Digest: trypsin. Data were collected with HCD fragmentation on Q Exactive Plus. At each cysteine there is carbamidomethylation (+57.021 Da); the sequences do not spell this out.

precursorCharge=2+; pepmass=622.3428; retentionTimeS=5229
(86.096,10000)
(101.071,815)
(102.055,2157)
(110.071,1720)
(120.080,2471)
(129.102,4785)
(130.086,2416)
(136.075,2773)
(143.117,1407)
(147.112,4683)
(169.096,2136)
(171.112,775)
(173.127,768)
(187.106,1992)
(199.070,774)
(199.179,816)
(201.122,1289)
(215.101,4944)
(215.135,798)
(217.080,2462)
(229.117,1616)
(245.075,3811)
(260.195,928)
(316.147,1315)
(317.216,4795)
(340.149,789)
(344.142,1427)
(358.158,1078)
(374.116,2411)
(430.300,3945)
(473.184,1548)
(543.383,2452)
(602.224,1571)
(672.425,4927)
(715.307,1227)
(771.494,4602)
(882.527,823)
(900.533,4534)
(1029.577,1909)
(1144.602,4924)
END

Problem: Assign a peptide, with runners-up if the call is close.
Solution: VN[Deamidated]EEVEIIGIK
Posterior probability: 0.99
Competing matches: none

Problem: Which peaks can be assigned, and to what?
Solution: 86.096 imm(L/I) | 102.055 imm(E) | 129.102 y1-18 | 130.086 y1-17 | 143.117 internal IG-28 | 147.112 y1 | 171.112 internal IG | 187.106 a2 | 201.122 internal EV-28 | 215.101 b2 | 217.080 internal N[Deamidated]E-28 | 229.117 internal EV | 245.075 internal N[Deamidated]E | 260.195 y2 | 316.147 a3 | 317.216 y3 | 340.149 internal EEV-18 | 344.142 b3 | 358.158 internal EEV | 374.116 internal N[Deamidated]EE | 430.300 y4 | 473.184 b4 | 543.383 y5 | 672.425 y6 | 771.494 y7 | 882.527 y8-18 | 900.533 y8 | 1029.577 y9 | 1144.602 y10

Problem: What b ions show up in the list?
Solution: b2, b3 and b4.